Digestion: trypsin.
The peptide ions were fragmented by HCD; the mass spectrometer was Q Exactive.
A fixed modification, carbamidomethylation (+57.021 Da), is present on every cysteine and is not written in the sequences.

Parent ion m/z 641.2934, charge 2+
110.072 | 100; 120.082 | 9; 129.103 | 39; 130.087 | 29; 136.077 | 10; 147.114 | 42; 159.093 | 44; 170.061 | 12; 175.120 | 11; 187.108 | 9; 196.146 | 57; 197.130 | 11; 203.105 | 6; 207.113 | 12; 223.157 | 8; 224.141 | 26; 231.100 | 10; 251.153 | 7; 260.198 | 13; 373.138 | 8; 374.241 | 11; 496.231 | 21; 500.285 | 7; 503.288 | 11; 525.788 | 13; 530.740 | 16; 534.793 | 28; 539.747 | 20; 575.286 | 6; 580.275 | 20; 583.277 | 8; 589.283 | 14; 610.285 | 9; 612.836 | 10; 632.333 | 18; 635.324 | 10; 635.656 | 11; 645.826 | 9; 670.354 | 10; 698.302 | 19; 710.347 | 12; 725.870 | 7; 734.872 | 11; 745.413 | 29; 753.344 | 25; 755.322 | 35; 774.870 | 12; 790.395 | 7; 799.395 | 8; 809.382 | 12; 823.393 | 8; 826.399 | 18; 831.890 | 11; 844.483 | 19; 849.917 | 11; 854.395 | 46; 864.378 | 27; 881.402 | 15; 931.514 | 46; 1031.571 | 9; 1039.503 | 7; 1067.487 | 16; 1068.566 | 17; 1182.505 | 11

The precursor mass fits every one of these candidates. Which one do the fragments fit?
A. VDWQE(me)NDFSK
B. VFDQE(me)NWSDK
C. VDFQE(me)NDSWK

A fits best. Count the b and y ions that match: 7 for A, 2 for B and 3 for C.

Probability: 90%
Annotation: y1 +K (147.114) | y4 +DFS (496.231) | y5 +N (610.285) | y6 +E(me) (753.344) | y7 +Q (881.402) | y8 +W (1067.487) | y9 +D (1182.505) | y1-H2O (129.103) | y1-NH3 (130.087) | y7-NH3 (864.378) | a2 (187.108) | int E(me)ND (373.138) | imm(F) (120.082) | imm(W) (159.093)